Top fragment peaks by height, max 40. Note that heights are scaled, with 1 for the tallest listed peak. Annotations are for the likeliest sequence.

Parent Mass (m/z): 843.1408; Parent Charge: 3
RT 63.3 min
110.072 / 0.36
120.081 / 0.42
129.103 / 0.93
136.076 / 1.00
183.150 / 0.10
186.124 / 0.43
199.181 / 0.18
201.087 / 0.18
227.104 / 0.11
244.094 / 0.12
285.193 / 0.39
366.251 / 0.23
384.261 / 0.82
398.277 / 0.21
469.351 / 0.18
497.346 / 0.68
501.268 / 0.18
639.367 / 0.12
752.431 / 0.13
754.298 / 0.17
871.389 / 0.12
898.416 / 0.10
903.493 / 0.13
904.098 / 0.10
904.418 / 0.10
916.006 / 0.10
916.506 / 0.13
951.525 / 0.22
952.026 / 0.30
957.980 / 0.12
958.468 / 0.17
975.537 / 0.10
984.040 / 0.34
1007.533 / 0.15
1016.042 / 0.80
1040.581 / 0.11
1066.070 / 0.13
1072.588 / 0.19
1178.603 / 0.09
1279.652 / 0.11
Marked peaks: 129.10 is a2; 384.26 is b4; 1016.04 is y19++; 497.35 is b5; 186.12 is int(GK); 120.08 is imm(F); 285.19 is b3; 984.04 is y19-CH4SO++; 366.25 is b4-H2O; 398.28 is int(GKVI); 1072.59 is y20++; 469.35 is a5; 501.27 is y5; 1007.53 is y19-NH3++; 1040.58 is y20-CH4SO++; 227.10 is int(PE); 1279.65 is y12; 1178.60 is y11
Putative peptide: VGKVIPELNGKLTGM(ox)AFRVPTANV
Match confidence: 90%
Modifications: oxidation on M15
Calculated mass: 2526.3992 Da
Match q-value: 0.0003
Protein's organism: Homo sapiens
Measured neutral mass: 2526.401 Da
Order taken from the database: V1-K3, P6-L12, G14-V19, P20-V24

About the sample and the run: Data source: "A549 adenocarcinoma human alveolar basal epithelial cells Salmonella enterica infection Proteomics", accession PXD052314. Species listed for the study: Escherichia coli and Homo sapiens. Sample conditions: strain: A549; material: cells. Note that the peptides were measured with no protease digestion. Spectra from Orbitrap Exploris 480, fragmentation method HCD.